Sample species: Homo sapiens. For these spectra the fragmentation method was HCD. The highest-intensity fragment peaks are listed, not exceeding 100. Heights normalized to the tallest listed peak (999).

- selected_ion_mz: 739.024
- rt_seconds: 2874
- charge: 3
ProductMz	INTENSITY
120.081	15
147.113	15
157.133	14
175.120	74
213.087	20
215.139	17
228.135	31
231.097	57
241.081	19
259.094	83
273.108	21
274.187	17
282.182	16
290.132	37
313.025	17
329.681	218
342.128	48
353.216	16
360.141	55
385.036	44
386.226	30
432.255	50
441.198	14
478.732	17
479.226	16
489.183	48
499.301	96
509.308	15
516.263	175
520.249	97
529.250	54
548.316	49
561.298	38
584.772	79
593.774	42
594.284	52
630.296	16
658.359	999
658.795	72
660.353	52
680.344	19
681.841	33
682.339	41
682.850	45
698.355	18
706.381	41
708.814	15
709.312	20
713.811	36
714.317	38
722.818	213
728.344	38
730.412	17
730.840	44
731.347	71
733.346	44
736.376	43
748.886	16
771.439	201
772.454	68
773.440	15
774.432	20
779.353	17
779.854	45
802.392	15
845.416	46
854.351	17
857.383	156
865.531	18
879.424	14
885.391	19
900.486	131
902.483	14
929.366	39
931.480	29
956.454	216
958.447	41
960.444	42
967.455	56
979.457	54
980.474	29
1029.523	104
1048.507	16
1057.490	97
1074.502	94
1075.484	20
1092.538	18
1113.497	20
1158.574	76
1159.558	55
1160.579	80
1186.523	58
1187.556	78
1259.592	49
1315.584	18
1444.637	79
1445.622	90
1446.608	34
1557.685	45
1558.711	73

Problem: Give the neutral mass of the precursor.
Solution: 2214.050 Da, calculated as (m/z − 1.00728) × 3.

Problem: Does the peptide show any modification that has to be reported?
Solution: No reportable modification.

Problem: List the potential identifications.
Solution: RDMLPDEVTEEELPEGTVR
Confidence: 99%

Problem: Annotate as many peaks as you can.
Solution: y1 = 175.12 | internal PD = 213.09 | internal TE = 231.10 | internal EE-H2O = 241.08 | internal EE = 259.09 | y2 = 274.19 | y6^2 = 329.68 | internal PDE = 342.13 | internal TEE = 360.14 | y7^2 = 386.23 | y4 = 432.26 | internal PDEV = 441.20 | b8^2 = 478.73 | internal TEEE = 489.18 | b4 = 516.26 | b9-H2O^2 = 520.25 | b9^2 = 529.25 | y5 = 561.30 | b10-H2O^2 = 584.77 | b10^2 = 593.77 | y6 = 658.36 | b12-H2O^2 = 713.81 | b12-NH3^2 = 714.32 | b12^2 = 722.82 | b6 = 728.34 | p-NH3^3 = 733.35 | y7 = 771.44 | b13^2 = 779.35 | b7 = 857.38 | y8 = 900.49 | b8 = 956.45 | y9 = 1029.52 | b9 = 1057.49 | y10 = 1158.57 | b10 = 1186.52 | y11 = 1259.59 | b11 = 1315.58 | b12 = 1444.64 | b13 = 1557.69